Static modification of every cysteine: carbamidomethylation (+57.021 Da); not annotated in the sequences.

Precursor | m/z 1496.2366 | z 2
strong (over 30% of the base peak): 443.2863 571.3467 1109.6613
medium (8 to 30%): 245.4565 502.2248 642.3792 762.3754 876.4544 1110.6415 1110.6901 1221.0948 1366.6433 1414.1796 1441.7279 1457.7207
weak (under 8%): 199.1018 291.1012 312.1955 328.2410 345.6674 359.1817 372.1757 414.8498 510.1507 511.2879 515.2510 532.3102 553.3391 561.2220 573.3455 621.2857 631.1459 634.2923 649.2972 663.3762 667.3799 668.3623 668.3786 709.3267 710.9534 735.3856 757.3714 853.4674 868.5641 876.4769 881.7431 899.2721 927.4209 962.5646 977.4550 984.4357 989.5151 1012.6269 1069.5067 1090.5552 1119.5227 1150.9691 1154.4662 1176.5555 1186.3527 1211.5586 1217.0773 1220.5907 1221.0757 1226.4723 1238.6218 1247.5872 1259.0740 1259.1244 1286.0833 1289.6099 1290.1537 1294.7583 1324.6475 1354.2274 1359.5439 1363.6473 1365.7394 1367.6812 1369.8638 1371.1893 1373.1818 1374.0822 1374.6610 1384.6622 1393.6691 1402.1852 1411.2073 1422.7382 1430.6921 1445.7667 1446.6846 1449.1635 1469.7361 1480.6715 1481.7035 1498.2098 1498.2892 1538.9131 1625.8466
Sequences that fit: {"EEGVSFLINTFEGGGCGQPSGILAQPTLL": "90%"}
Modified residues: only the fixed ones; Elemental formula: C132H207N33O44S; Mass error: -3.6 ppm; Intensity explained: 33%; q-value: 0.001; Organism: Homo sapiens; Peptide ends: one end was not made by the enzyme; Stretches of unproven order: E1-L7, I8-T10, F11-E12, G15-C16, G17-Q18, P19-G21, P26-L29
Fragment matches: {"int. PTL": 312.1955, "y4": 443.2863, "y5-H2O": 553.3391, "y5": 571.3467, "y6": 642.3792, "b7": 762.3754, "y8": 868.5641, "b10": 1090.5552, "y11": 1109.6613, "b11-NH3": 1220.5907, "y13": 1294.7583, "b12": 1366.6433, "b14": 1480.6715, "y17": 1625.8466}

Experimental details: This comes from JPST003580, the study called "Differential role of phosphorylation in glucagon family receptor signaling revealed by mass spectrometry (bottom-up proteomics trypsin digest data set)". Organism: Homo sapiens. Recorded for this sample: strain: FreeStyle 293-F; material: cells; treatment: glucagon (1-29); dose: 1 µM; time: 10 min. Proteins were cut into peptides with trypsin.